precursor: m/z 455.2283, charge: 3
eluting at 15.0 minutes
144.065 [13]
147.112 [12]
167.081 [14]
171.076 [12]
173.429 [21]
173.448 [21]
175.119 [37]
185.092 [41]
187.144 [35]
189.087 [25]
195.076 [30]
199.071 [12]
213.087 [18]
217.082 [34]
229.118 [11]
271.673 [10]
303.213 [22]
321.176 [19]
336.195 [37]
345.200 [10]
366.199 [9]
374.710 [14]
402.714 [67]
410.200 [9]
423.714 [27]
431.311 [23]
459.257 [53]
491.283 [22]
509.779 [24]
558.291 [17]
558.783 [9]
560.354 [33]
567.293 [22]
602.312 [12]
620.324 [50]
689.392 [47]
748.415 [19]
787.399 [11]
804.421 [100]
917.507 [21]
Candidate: ETDTLDEEKKR 0.99
Mods: none | Elemental formula: C55H94N16O24 | Monoisotopic mass: 1362.6627 Da | Share of listed intensity explained: 63% | Bond coverage: 9 of 10 | Source protein: Selenocysteine-specific elongation factor (selB, Q182I0) | Protein positions: 27-37 | Organism: Clostridioides difficile | Order taken from the database: E1-T2
Annotation: 175.119 y1, 189.087 TD-CO internal, 199.071 TD-H2O internal, 213.087 b2-H2O, 217.082 TD internal, 229.118 LD internal, 271.673 y4-H2O²⁺, 303.213 y2, 336.195 y5-H2O²⁺, 345.200 y5²⁺, 402.714 y6²⁺, 431.311 y3, 459.257 y7²⁺, 509.779 y8²⁺, 558.291 y9-H2O²⁺, 558.783 y9-NH3²⁺, 560.354 y4, 567.293 y9²⁺, 689.392 y5, 787.399 y6-NH3, 804.421 y6, 917.507 y7

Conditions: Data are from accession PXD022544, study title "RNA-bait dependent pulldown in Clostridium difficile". Biological source: Clostridioides difficile 630. Bait RNAs coupled to adaptor-biotin streptavidin Dynabeads M-270; lysate applied, washed, eluted with LDS sample buffer; LC-MS/MS on Orbitrap Fusion. Conditions of this sample: strain: 630; material: cell lysate; extract: RNA-bait pull-down eluate (streptavidin beads). Proteins were proteolysed with trypsin. Run on Orbitrap Fusion, fragmented with HCD.